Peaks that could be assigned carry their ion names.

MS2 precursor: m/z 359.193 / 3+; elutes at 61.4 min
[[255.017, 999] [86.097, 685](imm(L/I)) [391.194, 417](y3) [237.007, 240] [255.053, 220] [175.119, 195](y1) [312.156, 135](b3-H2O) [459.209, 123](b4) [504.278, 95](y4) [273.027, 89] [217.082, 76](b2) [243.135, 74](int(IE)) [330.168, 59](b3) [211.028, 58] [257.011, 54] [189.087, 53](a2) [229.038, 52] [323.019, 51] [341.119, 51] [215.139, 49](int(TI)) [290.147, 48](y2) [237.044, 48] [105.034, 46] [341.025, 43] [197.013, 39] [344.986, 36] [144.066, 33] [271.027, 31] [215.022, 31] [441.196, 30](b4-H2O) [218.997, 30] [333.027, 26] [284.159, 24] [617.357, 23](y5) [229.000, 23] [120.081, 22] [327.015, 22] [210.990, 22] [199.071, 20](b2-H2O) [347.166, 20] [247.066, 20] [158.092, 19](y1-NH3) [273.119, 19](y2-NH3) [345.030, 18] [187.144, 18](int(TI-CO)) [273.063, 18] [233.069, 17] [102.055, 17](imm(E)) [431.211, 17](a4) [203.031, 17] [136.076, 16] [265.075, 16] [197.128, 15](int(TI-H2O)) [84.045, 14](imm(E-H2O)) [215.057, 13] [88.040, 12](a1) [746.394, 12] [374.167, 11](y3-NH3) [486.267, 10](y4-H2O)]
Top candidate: DTIEIITDR
Assignment confidence: secure
Next best: none
Molecular formula: C45H78N12O18
Calculated mass: 1074.5557 Da
Source protein: Heterogeneous nuclear ribonucleoproteins A2/B1 (HNRNPA2B1, P22626)
Protein positions: 139-147
Species: Homo sapiens
Residues whose order the peaks leave open: D1-T2

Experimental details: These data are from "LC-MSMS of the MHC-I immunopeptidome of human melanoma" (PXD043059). Origin (species): Homo sapiens. Conditions of this sample: extract: MHC class I immunoprecipitated peptides. Digestion enzyme: none used. The mass spectrometer was orbitrap.